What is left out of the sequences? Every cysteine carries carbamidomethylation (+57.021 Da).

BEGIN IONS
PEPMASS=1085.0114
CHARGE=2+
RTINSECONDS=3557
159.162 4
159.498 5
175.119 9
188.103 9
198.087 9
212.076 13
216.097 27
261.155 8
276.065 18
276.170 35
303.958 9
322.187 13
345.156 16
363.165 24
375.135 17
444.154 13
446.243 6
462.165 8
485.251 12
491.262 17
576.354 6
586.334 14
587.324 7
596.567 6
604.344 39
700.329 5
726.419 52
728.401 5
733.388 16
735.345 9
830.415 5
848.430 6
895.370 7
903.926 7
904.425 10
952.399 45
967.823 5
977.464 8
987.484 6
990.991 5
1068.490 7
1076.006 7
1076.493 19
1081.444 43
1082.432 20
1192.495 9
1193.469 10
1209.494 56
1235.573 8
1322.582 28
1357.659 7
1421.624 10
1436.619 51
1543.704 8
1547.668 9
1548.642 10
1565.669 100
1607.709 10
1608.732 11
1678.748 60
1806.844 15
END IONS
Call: NTFKIENLQEGCSYYFR (99%)
PTMs: only the fixed ones
Molecular formula: C97H141N25O30S
Mass error: +3.9 ppm
Explained intensity: 71%
Bonds covered: 14 of 16
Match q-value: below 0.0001
Protein: Titin (Ttn, A2ASS6)
Precursor neutral mass: 2168.008 Da
Order not shown by the fragments: N1-T2, S13-Y14
Interpreted peaks:
175.119  y1
188.103  a2
198.087  b2-H2O
216.097  b2
276.170  internal FK
322.187  y2
345.156  b3-H2O
363.165  b3
485.251  y3
491.262  b4
576.354  a5
586.334  b5-H2O
587.324  b5-NH3
604.344  b5
733.388  b6
735.345  y5
895.370  y6
903.926  y14++
904.425  y14++ iso1
952.399  y7
977.464  y15++
1076.006  prec-H2O++
1076.493  prec-NH3++
1081.444  y8
1209.494  y9
1322.582  y10
1436.619  y11
1547.668  y12-H2O
1548.642  y12-NH3
1565.669  y12
1678.748  y13
1806.844  y14

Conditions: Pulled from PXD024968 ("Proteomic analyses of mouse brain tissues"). Sample from Mus musculus. The protease used was trypsin. Acquisition details: instrument Q Exactive HF, fragmentation HCD.